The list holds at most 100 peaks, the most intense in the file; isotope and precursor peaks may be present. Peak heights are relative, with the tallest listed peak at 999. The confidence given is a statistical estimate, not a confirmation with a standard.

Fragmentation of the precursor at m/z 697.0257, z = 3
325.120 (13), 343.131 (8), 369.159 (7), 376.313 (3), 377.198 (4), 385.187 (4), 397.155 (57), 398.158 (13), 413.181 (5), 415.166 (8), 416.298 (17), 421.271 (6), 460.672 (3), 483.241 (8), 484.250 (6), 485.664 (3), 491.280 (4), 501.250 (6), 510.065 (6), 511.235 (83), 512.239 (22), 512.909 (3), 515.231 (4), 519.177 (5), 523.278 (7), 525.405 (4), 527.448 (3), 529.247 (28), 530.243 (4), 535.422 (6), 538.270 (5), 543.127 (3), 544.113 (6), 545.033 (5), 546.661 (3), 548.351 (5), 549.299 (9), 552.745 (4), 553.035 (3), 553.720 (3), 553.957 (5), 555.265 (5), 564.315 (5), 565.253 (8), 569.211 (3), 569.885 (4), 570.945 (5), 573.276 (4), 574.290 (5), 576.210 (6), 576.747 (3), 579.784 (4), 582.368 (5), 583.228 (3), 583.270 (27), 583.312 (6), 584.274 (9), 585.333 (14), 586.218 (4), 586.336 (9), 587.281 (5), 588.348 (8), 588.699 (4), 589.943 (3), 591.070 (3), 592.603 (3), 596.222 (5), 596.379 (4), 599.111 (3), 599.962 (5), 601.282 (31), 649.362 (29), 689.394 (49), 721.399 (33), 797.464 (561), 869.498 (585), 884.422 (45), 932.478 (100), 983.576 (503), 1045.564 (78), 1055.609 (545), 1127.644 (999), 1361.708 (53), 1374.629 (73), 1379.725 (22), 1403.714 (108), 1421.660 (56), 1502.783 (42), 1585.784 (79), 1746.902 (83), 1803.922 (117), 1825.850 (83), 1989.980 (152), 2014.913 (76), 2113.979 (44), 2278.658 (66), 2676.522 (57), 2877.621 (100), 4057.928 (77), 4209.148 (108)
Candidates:
1. VGEGPFVTEQINETGDKIR: 90%
Mods: none | Chemical formula: C90H145N25O32 | Precursor mass error: +3.1 ppm | Bond coverage: 10 of 18 | Source protein: Adenylosuccinate synthetase (purA, Q181Q7) | Observed mass: 2088.055 Da | Stretches of unproven order: G2-E3, P5-F6, T8-Q10, N12-E13, G15-D16, K17-R19
Assigned peaks: 416.298 (y3) | 588.348 (y5) | 689.394 (y6) | 932.478 (y8) | 1045.564 (y9) | 1403.714 (y12) | 1502.783 (y13) | 1746.902 (y15) | 1803.922 (y16) | 1989.980 (y18) | 587.281 (b6)

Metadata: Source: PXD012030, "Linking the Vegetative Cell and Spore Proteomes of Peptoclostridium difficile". The sample under study is from Clostridioides difficile 630. Sample conditions: strain: 630; method: 15N metabolic labelling; ZIC-HILIC fractionation; nanoLC FT-ICR MS/MS. For digestion, trypsin was used.